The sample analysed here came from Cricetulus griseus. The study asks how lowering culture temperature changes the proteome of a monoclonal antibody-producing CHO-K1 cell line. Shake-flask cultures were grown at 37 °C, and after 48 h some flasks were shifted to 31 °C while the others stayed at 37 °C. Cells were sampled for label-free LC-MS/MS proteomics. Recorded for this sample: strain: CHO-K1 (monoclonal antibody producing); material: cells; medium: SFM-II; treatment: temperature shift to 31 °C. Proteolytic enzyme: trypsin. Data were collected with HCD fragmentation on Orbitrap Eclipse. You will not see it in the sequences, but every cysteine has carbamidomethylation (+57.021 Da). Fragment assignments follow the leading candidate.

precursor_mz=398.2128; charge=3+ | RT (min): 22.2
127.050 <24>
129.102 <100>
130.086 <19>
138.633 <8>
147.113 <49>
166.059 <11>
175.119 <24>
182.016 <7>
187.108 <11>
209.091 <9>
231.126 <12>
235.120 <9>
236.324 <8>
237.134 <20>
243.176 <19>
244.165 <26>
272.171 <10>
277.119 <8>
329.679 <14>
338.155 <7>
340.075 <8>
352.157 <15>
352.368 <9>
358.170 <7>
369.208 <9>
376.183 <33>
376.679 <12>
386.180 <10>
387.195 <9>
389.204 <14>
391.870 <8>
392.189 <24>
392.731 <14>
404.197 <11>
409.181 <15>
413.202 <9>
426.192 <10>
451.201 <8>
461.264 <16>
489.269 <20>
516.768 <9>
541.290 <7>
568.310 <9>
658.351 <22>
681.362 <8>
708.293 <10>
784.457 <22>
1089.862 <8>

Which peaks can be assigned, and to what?
147.113: y1+, 244.165: y2+, 243.176: y4++, 784.457: y7+, 392.731: y7++, 461.264: y8++, 568.310: y10++, 409.181: b4+, 708.293: b7+, 129.102: y1-H2O+, 130.086: y1-NH3+, 413.202: int. PSDL

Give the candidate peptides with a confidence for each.
GDVHPSDLKPK (firm, 99%)

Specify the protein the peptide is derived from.
Cytochrome b5 type B (LOC113836502, A0A8C2LQD7), residues 93 to 103.

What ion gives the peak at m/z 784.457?
m/z 784.457 = y7+; the last 7 residues (PSDLKPK), charge 1+.

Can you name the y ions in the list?
y1, y2, y4, y7, y8 and y10.

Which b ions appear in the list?
b4 and b7.